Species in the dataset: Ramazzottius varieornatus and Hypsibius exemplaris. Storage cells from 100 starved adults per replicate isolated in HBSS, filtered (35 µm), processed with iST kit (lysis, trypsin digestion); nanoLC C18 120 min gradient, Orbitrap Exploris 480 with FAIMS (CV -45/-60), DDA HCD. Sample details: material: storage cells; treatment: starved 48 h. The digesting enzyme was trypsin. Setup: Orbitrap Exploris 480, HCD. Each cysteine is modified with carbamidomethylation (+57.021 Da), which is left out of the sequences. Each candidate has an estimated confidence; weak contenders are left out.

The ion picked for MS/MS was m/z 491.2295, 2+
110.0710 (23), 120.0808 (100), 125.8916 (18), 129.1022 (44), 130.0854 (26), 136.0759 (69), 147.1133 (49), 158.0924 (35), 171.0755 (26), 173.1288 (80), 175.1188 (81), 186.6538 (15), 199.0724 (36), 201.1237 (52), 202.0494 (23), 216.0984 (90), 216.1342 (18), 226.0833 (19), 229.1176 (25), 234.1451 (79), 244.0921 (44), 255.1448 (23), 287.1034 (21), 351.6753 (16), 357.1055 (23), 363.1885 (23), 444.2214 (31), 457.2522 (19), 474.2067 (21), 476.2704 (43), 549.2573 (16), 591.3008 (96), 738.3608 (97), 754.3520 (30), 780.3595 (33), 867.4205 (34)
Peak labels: 147.1133 -> y1, 234.1451 -> y2, 363.1885 -> y3, 476.2704 -> y4, 591.3008 -> y5, 738.3608 -> y6, 867.4205 -> y7, 244.0921 -> b2, 129.1022 -> y1-H2O, 130.0854 -> y1-NH3, 216.1342 -> y2-H2O, 226.0833 -> b2-H2O, 216.0984 -> a2, 201.1237 -> internal DL-CO, 229.1176 -> internal DL, 120.0808 -> Imm-F
Candidates: {"NEFDLESK": 0.99}
Mods: none
Chemical formula: C42H64N10O17
Calculated mass: 980.4451 Da
Mass error: -0.7 ppm
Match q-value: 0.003
Source protein: Ras-related protein Rab-25 (RvY_17040-1, A0A1D1W0R7)
Species: Ramazzottius varieornatus
Precursor neutral mass: 980.444 Da
Stretches of unproven order: none